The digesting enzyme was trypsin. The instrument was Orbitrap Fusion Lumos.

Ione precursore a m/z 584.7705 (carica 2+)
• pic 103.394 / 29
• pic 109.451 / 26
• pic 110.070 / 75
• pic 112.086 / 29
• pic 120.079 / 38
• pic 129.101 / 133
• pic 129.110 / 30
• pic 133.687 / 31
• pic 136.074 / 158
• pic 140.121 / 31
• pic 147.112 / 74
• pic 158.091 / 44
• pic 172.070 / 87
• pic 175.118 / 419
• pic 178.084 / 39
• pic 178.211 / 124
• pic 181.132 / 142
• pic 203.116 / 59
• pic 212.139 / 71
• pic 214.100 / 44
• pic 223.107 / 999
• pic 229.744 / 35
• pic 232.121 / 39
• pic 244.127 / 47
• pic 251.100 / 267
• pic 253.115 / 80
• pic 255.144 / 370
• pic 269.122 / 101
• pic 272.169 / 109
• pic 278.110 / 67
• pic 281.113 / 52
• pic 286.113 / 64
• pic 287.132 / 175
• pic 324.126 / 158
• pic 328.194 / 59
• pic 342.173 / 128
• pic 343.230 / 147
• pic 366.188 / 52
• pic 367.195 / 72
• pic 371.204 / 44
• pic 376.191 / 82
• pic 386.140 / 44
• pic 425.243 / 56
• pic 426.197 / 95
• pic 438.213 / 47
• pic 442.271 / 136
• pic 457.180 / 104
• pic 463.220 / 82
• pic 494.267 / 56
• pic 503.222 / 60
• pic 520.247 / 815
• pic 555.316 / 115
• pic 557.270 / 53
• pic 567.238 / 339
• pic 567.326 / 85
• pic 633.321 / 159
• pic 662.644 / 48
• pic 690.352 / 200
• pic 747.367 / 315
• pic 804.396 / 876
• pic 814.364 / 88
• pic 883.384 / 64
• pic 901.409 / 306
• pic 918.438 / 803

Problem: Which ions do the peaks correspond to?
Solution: 175.118 y_1 +R, 376.191 y_3 +SN, 463.220 y_4 +S, 520.247 y_5 +G, 633.321 y_6 +I, 690.352 y_7 +G, 747.367 y_8 +G, 804.396 y_9 +G, 918.438 y_10 +N, 251.100 b_2 +SY, 158.091 y_1-NH3, 503.222 y_5-NH3, 901.409 y_10-NH3, 223.107 a_2, 172.070 int(NG), 278.110 int(YN), 286.113 int(NGGG), 112.086 immonium R-NH3, 136.074 immonium Y

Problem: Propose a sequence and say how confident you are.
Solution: SYNGGGIGSSNR
Match probability: 0.99

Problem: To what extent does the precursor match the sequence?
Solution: Referenced to the computed m/z of 584.7707, the error is -0.4 ppm.

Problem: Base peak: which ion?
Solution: That's a_2 at m/z 223.107, in other words the first 2 residues (SY), charge 1+, minus CO.